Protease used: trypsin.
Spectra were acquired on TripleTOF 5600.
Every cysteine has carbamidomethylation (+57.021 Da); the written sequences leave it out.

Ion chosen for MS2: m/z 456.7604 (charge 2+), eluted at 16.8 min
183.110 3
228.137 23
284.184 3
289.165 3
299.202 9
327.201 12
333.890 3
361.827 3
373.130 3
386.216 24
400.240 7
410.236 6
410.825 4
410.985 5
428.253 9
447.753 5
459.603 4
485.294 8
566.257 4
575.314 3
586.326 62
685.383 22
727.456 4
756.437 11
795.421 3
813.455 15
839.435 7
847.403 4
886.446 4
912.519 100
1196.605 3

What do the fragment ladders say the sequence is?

The neutral mass is 911.506 Da for the 2+ precursor at m/z 456.7604.

Take water plus a proton (19.018) as the start and read the y series from the C-terminus:
y2 289.165: +270.147 = a mass that would fit N + R
y3 386.216: +97.051 = P
y4 485.294: +99.078 = V
y5 586.326: +101.032 = T
y6 685.383: +99.057 = V
y7 756.437: +71.054 = A
y8 813.455: +57.018 = G
Beyond the last y ion, up to the whole peptide (MH+): 99.06 = V

b series | from N-terminus | start H+ (1.007):
b? 228.137: +227.130 = a mass that would fit A + R, or L/I + N, or Q + V
b? 327.201: +99.064 = V
b? 428.253: +101.052 = T

So far the sequence reads VGAVTVP[gap 270.147], with masses in place of the unread parts.

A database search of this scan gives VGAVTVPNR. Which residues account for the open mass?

270.147 Da is NR, whose residues add up to 270.144.
Whole peptide: calculated 911.519 Da, measured 911.506.

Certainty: strong
Assigned peaks:
- b3, 228.137
- y2, 289.165
- b4, 327.201
- y3, 386.216
- b5-H2O, 410.236
- b5, 428.253
- precursor-H2O++, 447.753
- y4, 485.294
- y5, 586.326
- y6, 685.383
- y7, 756.437
- y8-H2O, 795.421
- y8, 813.455
- precursor, 912.519